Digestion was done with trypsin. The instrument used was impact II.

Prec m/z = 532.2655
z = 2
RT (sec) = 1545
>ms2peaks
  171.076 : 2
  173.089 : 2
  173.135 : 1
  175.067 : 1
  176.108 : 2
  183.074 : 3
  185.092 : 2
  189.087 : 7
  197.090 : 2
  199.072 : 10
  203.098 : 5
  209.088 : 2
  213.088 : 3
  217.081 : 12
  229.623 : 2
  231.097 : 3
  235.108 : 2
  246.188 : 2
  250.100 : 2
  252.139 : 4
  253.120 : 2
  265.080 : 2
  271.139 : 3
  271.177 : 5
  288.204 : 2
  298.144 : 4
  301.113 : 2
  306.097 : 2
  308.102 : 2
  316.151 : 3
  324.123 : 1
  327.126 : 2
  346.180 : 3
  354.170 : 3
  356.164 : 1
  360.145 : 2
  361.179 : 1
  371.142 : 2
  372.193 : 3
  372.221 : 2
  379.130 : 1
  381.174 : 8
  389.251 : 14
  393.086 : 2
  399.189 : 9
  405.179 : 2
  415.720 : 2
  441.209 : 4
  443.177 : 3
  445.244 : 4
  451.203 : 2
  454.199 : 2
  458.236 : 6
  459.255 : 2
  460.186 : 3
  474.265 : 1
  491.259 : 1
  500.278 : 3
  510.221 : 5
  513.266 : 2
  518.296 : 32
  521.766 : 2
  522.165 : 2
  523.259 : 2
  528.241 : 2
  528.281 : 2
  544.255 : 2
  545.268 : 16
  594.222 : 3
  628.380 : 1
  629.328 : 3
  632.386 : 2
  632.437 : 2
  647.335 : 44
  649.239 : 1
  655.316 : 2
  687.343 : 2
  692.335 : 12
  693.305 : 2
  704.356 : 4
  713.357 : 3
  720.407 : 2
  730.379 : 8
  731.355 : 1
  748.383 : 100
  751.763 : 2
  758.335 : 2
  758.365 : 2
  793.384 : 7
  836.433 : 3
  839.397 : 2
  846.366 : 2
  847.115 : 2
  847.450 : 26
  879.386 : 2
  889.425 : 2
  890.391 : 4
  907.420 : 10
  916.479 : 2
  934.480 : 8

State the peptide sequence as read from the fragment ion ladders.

Precursor record: m/z 532.2655 | charge 2+ | neutral mass 1062.516 Da.

In the y series, reading runs from the C-terminus and begins at water plus a proton (19.018):
y2 288.204: +269.186 = possibly L/I + R
y3 389.251: +101.047 = T
y4 518.296: +129.045 = E
y5 647.335: +129.039 = E
y6 748.383: +101.048 = T
y7 847.450: +99.067 = V
y8 934.480: +87.030 = S
Step from the last y ion to MH+: 129.04 = E

Beginning at a proton (1.007), read the b ions from the N-terminus:
b2 217.081: +216.074 = possibly C + L/I, or D + T, or E + S
b3 316.151: +99.070 = V
b 889.425: +573.274 = a gap, not read here
Spacing between the final b ion and MH+ minus water: 156.09 = R

Given the precursor mass, the b ion at 889.425 and the y ion at 288.204 break bonds that are 113.10 apart: L/I

Sequence matched: ESVTEETLR (theoretical mass 1062.519 Da). The steps do not tell L from I, so the letters chosen there are not shown by the ladders.

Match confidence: very strong
Fragment assignments:
* 189.087 = a2
* 199.072 = b2-H2O
* 213.088 = int. TE-H2O
* 217.081 = b2
* 231.097 = int. TE
* 271.177 = y2-NH3
* 288.204 = y2
* 298.144 = b3-H2O
* 316.151 = b3
* 372.221 = y3-NH3
* 389.251 = y3
* 399.189 = b4-H2O
* 415.720 = y7-NH3++
* 500.278 = y4-H2O
* 518.296 = y4
* 523.259 = parent-H2O++
* 629.328 = y5-H2O
* 647.335 = y5
* 730.379 = y6-H2O
* 731.355 = y6-NH3
* 748.383 = y6
* 847.450 = y7
* 889.425 = b8
* 916.479 = y8-H2O
* 934.480 = y8